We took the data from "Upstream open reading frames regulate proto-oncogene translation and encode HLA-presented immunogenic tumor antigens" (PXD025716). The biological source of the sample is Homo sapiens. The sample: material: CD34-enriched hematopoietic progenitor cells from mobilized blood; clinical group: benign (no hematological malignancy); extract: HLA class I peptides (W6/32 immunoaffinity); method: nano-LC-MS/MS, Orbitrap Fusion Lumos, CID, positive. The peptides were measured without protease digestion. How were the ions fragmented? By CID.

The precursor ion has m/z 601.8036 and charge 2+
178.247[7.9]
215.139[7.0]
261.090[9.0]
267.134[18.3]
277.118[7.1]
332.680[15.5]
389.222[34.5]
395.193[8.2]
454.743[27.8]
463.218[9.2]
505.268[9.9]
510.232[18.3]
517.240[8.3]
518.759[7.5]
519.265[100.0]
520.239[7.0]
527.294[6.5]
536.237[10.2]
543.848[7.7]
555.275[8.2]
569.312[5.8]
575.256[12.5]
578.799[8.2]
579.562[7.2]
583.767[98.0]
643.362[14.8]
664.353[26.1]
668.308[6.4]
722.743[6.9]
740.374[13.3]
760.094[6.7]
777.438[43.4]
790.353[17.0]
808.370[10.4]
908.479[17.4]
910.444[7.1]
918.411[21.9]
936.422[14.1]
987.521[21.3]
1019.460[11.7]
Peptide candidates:
  REIAGHIMEF, 99%
PTMs: none | Elemental formula: C53H83N15O15S | Calculated monoisotopic mass: 1201.5914 Da | Mass error: +1.1 ppm | Backbone bonds with an ion: 5 of 9 | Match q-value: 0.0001 | Source protein: Pumilio homolog 1 (PUM1, Q14671) | Organism: Homo sapiens | Precursor neutral mass: 1201.593 Da
Identified fragments:
mz,ion
277.118,y2-H2O
332.680,b6++
389.222,b7++
454.743,b8++
519.265,b9++
527.294,b5
664.353,b6
777.438,b7
908.479,b8